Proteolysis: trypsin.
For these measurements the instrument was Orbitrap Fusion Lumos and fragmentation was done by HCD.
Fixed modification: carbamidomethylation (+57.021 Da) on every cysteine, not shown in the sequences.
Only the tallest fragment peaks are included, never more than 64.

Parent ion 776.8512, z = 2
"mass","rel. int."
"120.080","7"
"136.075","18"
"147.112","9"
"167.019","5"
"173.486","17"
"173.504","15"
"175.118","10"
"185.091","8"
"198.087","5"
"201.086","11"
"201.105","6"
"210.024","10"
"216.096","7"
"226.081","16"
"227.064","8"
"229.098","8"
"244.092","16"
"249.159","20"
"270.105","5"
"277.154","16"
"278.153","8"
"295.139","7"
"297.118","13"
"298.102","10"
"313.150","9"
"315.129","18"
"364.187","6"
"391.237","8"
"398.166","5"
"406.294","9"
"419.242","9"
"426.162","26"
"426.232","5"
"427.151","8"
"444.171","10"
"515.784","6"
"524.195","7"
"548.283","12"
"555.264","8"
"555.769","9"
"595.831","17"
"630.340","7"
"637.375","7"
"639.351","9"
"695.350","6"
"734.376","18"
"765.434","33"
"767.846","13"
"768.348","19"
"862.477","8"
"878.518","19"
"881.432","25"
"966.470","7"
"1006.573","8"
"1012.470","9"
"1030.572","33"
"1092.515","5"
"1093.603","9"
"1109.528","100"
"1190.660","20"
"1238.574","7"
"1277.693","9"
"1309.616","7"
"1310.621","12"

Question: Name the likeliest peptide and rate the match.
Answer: QDAEPMFWEIMR - 0.98

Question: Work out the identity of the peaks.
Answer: {"120.080": "F immonium", "175.118": "y1", "201.086": "int(AE)", "201.105": "int(PM-CO)", "216.096": "a2", "226.081": "b2-H2O", "227.064": "b2-NH3", "229.098": "int(PM)", "244.092": "b2", "297.118": "b3-H2O", "298.102": "b3-NH3", "315.129": "b3", "419.242": "y3", "426.162": "b4-H2O", "444.171": "b4", "524.195": "b5-NH3", "548.283": "y4", "555.264": "y8(2+)", "555.769": "y8(2+) 13C", "767.846": "precursor-H2O(2+)", "768.348": "precursor-H2O(2+) 13C", "881.432": "y6", "1012.470": "y7", "1109.528": "y8", "1238.574": "y9", "1309.616": "y10", "1310.621": "y10 13C"}
Probably mixed in: LYSPSQIGAFVLMK (2+), giving y1 147.112, b2 277.154, y2 278.153, b3 364.187, y3 391.237, y5 637.375, y7 765.434, y8 878.518, y9 1006.573, y10 1093.603, y11 1190.660, y12 1277.693